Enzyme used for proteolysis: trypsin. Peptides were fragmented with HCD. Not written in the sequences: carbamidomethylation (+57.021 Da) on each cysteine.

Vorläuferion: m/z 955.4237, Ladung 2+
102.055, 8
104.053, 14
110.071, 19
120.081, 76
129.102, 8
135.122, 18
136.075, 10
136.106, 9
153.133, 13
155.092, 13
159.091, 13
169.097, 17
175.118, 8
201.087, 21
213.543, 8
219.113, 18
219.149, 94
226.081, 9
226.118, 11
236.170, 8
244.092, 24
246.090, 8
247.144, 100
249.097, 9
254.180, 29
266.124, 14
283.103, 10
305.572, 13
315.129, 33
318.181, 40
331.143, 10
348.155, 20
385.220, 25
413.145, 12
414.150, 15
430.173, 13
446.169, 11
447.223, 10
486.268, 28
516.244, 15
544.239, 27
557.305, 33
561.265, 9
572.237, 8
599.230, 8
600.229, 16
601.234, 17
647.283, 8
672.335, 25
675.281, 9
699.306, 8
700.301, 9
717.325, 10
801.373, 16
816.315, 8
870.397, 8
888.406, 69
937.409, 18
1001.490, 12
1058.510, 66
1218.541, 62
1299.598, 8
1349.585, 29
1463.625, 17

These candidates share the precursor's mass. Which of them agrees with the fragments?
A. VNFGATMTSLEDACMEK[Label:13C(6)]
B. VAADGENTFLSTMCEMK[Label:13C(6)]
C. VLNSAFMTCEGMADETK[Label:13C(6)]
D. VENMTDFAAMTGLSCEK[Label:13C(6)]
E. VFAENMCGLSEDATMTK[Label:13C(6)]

Choice E, VFAENMCGLSEDATMTK[Label:13C(6)].

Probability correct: 0.99
Peak labels: 247.144 (b2); 219.149 (a2); 120.081 (Imm-F); 888.406 (y8); 1058.510 (y10); 1218.541 (y11); 318.181 (b3); 557.305 (y5); 315.129 (internal AEN); 1349.585 (y12); 254.180 (y2); 486.268 (y4); 544.239 (b5-NH3); 385.220 (y3); 672.335 (y6); 244.092 (internal EN); 201.087 (internal AE); 348.155 (internal FAE); 135.122 (y1-H2O); 219.113 (internal FA); 1463.625 (y13); 801.373 (y7); 104.053 (Imm-M); 153.133 (y1); 1001.490 (y9); 446.169 (internal AENM); 331.143 (internal CGL); 447.223 (b4); 675.281 (b6-NH3); 136.106 (y1-NH3); 561.265 (b5); 226.081 (internal EN-H2O); 870.397 (y8-H2O); 246.090 (internal NM); 102.055 (Imm-E); 236.170 (y2-H2O)